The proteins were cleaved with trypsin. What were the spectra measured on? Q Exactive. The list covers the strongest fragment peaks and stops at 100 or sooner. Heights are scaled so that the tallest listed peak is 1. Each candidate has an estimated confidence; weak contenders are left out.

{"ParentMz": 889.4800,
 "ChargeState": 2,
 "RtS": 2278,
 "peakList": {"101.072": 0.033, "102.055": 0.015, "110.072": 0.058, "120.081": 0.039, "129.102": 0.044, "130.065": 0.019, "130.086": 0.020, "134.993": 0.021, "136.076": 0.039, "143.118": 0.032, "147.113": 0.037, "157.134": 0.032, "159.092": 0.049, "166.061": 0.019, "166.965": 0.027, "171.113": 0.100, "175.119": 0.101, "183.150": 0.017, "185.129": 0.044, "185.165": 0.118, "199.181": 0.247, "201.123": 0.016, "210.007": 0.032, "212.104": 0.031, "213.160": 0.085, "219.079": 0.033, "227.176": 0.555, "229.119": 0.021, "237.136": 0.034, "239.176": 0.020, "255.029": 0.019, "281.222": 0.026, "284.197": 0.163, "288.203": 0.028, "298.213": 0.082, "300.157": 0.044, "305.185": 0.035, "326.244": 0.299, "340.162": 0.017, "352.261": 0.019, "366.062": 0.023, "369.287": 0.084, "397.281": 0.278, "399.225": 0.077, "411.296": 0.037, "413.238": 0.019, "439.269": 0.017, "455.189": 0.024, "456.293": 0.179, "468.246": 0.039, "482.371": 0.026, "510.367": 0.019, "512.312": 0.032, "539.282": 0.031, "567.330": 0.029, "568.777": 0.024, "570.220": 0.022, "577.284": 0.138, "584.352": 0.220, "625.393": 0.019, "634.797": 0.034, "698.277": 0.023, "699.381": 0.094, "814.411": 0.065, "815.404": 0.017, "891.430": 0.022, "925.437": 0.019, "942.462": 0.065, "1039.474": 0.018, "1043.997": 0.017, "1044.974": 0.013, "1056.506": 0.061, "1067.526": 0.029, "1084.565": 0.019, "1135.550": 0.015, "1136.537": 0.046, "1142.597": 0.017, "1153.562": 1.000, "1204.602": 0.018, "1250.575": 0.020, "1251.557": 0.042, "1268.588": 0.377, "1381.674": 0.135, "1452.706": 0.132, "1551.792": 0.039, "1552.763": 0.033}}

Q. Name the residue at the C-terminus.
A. R = arginine.

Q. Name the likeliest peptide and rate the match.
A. LLVAIDPNQDDQPALR
Estimated probability: 0.98

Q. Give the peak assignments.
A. {"imm Q": 101.07, "internal VA-CO": 143.12, "internal AI-CO": 157.13, "internal VA": 171.11, "y1": 175.12, "internal AI": 185.13, "internal LV-CO": 185.17, "a2": 199.18, "internal ID-CO": 201.12, "internal PN": 212.10, "internal LV": 213.16, "b2": 227.18, "internal ID": 229.12, "internal LVA": 284.20, "y2": 288.20, "internal AID": 300.16, "b3": 326.24, "internal PNQ": 340.16, "a4": 369.29, "b4": 397.28, "internal VAID": 399.23, "y4-NH3": 439.27, "internal DPNQ": 455.19, "y4": 456.29, "a5": 482.37, "b5": 510.37, "y5-NH3": 567.33, "y10-NH3 2+": 568.78, "internal PNQDD": 570.22, "y10 2+": 577.28, "y5": 584.35, "b6": 625.39, "y11 2+": 634.80, "internal PNQDDQ": 698.28, "y6": 699.38, "y7": 814.41, "y8-NH3": 925.44, "y8": 942.46, "y9-NH3": 1039.47, "y9": 1056.51, "y10-H2O": 1135.55, "y10-NH3": 1136.54, "y10": 1153.56, "y11-H2O": 1250.58, "y11-NH3": 1251.56, "y11": 1268.59, "y12": 1381.67, "y13": 1452.71, "y14": 1551.79}

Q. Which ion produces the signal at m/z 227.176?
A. The ion b2 accounts for m/z 227.176: the first 2 residues (LL), charge 1+.

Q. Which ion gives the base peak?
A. The identity of the m/z 1153.562 peak is y10: the last 10 residues (PNQDDQPALR), charge 1+.

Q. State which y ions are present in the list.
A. y1, y2, y4, y5, y6, y7, y8, y9, y10, y11, y12, y13 and y14.